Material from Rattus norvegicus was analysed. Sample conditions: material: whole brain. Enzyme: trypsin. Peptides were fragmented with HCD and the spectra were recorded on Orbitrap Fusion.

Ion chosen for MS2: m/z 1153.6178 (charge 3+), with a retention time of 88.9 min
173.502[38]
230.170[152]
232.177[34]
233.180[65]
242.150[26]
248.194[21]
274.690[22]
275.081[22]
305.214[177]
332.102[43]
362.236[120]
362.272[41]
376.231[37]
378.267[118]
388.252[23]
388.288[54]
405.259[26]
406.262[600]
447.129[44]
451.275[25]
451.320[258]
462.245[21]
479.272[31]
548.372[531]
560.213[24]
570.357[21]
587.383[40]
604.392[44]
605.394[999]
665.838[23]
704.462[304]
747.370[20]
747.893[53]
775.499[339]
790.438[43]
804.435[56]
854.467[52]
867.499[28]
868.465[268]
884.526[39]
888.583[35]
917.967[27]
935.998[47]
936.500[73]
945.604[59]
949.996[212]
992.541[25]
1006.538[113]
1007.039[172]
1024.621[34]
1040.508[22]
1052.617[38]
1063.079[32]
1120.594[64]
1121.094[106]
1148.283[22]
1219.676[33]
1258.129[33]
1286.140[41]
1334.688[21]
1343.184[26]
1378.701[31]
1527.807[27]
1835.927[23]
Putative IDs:
1) (tmtpro)-TPPQRPAPQGC(cam)LQYILDC(cam)NGIAVGPK(tmtpro)	99%
Modified residues: a TMTpro tag on the N-terminus, carbamidomethylation on C11, carbamidomethylation on C18 and a TMTpro tag on K26
Formula: C140[13C]14H250N38[15N]4O43S2
Theoretical neutral mass: 3457.8459 Da
Mass error: -4.2 ppm
Explained intensity: 80%
Source protein: Synapsin-2 (Syn2, A6IKY0)
Protein positions: 449-474
Measured neutral mass: 3457.832 Da
Annotation:
173.502[38] unassigned
230.170[152] unassigned
232.177[34] unassigned
233.180[65] unassigned
242.150[26] int LQ
248.194[21] unassigned
274.690[22] y2^2+
275.081[22] int C(cam)N
305.214[177] cleaved tag
332.102[43] int C(cam)NG
362.236[120] unassigned
362.272[41] unassigned
376.231[37] unassigned
378.267[118] a1
388.252[23] y5^2+
388.288[54] unassigned
405.259[26] unassigned
406.262[600] b1
447.129[44] int DC(cam)NG
451.275[25] unassigned
451.320[258] y1
462.245[21] unassigned
479.272[31] int PPQR
548.372[531] y2
560.213[24] unassigned
570.357[21] unassigned
587.383[40] y3-18
604.392[44] unassigned
605.394[999] y3
665.838[23] unassigned
704.462[304] y4
747.370[20] unassigned
747.893[53] b11^2+
775.499[339] y5
790.438[43] unassigned
804.435[56] b12^2+
854.467[52] unassigned
867.499[28] b5-17
868.465[268] b13^2+
884.526[39] b5
888.583[35] y6
917.967[27] unassigned
935.998[47] unassigned
936.500[73] unassigned
945.604[59] y7
949.996[212] b14^2+
992.541[25] unassigned
1006.538[113] b15^2+
1007.039[172] b15^2+ iso1
1024.621[34] a7
1040.508[22] unassigned
1052.617[38] b7
1063.079[32] b16^2+
1120.594[64] b17^2+
1121.094[106] b17^2+ iso1
1148.283[22] unassigned
1219.676[33] y9
1258.129[33] unassigned
1286.140[41] b20^2+
1334.688[21] unassigned
1343.184[26] unassigned
1378.701[31] unassigned
1527.807[27] unassigned
1835.927[23] unassigned